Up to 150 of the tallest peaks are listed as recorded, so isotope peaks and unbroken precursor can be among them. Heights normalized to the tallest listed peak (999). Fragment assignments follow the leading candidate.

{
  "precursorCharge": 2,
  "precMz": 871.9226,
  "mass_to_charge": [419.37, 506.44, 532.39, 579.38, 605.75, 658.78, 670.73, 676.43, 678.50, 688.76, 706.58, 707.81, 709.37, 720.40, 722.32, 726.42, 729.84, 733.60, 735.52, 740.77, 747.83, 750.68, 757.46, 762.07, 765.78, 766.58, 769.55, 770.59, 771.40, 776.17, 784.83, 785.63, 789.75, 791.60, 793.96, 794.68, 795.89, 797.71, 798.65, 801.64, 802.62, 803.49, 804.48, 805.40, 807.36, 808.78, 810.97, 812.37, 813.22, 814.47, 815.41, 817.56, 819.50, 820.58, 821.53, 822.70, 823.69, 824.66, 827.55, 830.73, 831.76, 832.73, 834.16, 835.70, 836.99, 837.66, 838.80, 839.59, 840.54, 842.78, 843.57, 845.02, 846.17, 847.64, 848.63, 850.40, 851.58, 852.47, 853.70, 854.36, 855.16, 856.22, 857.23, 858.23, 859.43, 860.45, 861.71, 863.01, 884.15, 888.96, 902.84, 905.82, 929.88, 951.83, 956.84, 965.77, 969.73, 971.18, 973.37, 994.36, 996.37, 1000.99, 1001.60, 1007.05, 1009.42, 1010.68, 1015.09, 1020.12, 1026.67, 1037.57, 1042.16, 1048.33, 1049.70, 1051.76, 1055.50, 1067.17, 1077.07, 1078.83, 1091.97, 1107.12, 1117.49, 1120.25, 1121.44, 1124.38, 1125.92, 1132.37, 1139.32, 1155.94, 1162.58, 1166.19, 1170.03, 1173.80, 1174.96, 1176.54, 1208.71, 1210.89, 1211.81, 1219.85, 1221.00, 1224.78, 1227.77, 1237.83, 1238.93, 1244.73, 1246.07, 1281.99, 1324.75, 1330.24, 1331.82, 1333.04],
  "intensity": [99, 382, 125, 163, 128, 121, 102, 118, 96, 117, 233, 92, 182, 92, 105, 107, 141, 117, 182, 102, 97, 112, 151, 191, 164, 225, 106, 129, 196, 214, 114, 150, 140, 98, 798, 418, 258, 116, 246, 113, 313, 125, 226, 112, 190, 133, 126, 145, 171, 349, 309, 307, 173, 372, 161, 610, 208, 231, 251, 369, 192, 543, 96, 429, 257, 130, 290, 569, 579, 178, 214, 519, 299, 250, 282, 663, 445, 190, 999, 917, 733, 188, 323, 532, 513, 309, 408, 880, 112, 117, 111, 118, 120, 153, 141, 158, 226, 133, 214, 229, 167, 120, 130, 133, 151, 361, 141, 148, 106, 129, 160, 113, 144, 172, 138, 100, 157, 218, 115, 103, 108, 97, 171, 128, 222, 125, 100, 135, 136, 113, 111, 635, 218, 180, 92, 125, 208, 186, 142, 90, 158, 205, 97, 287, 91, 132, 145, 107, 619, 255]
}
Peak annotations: 419.37 = y4; 506.44 = y5; 706.58 = y7; 820.58 = y8; 1010.68 = y9; 1173.80 = y10; 1244.73 = y11; 1331.82 = y12; 793.96 = y15++; 822.70 = y16++; 733.60 = b8; 1037.57 = b10; 1237.83 = b12; 1324.75 = b13; 863.01 = p-H2O++; 821.53 = y8 iso1; 1174.96 = y10 iso1; 1238.93 = b12 iso1
Proposed peptides: {"VGPSASAYW(kyn)NTVSTNGK": "90%"}
Chemical formula: C75H115N21O27; Calculated mass: 1741.8271 Da; Explained intensity: 19%; Backbone bonds with an ion: 10 of 16; Neutral mass: 1741.831 Da

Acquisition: organism=Selaginella moellendorffii. Conditions of this sample: run type: fraction series; material: green tissue; extract: native protein extract, size exclusion chromatography; fraction: SEC fraction 05. The sample was digested using trypsin. The peptides were measured on Orbitrap Fusion Lumos. Fragments were measured at unit resolution, so match them within 0.5 m/z.